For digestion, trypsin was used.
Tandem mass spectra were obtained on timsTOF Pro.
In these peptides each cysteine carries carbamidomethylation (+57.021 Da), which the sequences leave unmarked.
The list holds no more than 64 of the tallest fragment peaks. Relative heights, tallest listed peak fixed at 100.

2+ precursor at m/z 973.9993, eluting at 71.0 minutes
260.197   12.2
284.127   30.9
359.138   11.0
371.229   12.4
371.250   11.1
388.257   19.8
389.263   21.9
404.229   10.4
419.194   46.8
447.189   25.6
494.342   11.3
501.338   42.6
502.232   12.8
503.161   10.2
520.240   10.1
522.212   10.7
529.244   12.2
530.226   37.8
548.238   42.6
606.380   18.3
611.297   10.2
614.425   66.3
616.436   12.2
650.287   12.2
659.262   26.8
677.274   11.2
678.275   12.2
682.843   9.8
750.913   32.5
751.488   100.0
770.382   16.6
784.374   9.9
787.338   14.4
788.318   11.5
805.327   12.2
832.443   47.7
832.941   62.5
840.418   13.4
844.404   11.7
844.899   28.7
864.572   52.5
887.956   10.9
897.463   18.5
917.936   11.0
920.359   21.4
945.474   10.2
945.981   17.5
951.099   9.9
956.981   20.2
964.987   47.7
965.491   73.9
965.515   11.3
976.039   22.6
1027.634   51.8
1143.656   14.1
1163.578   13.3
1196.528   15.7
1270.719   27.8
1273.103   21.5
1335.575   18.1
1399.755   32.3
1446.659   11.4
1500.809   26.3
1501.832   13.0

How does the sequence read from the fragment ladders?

The 2+ precursor at m/z 973.9993 corresponds to a neutral mass of 1945.984 Da.

y ladder as read from the C-terminus, with water plus a proton (19.018) as the base:
y2 260.197: +241.179 = a gap that could be K + L/I
y3 388.257: +128.060 = Q
y4 501.338: +113.081 = L/I
y5 614.425: +113.087 = L/I
y6 751.488: +137.063 = H
y7 864.572: +113.084 = L/I
y8 1027.634: +163.062 = Y
y10 1270.719: +243.085 = a gap that could be D + Q, or E + N, or G + W
y11 1399.755: +129.036 = E
y12 1500.809: +101.054 = T
MH+ minus the last y ion: 446.18 = a gap that this step does not resolve

Stepping through the b ions from the N-terminus, beginning from a proton (1.007):
b(n) 284.127: +283.120 = a gap that could be P + W
b(n) 447.189: +163.062 = Y
b(n) 548.238: +101.049 = T
b(n) 677.274: +129.036 = E
b(n) 805.327: +128.053 = Q
b(n) 920.359: +115.032 = D
b(n) 1446.659: +526.300 = a gap that this step does not resolve

Partial sequence: <gap 283.120>YTEQDYLHLLQ<gap 241.179>. L is written for L/I.

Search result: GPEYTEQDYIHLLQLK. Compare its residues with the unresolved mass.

283.120: GPE, 283.117 by calculation
241.179: LK, 241.179 by calculation
The peptide's calculated mass is 1945.979 Da.

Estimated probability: 99%
Matched peaks: y2 260.197, b3 284.127, y3-NH3 371.229, y3 388.257, a4 419.194, b4 447.189, y4 501.338, a5 520.240, internal DYIH 529.244, b5-H2O 530.226, b5 548.238, y5 614.425, b6-H2O 659.262, b6 677.274, y12^2+ 750.913, y6 751.488, b7-H2O 787.338, b7-NH3 788.318, b7 805.327, y13^2+ 832.443, y13^2+ isotope 832.941, b14^2+ 844.404, y7 864.572, y14-H2O^2+ 887.956, b8 920.359, y15^2+ 945.474, y15^2+ isotope 945.981, parent-H2O^2+ 964.987, parent-NH3^2+ 965.491, y8 1027.634, b10 1196.528, y10 1270.719, y11 1399.755, b12 1446.659, y12 1500.809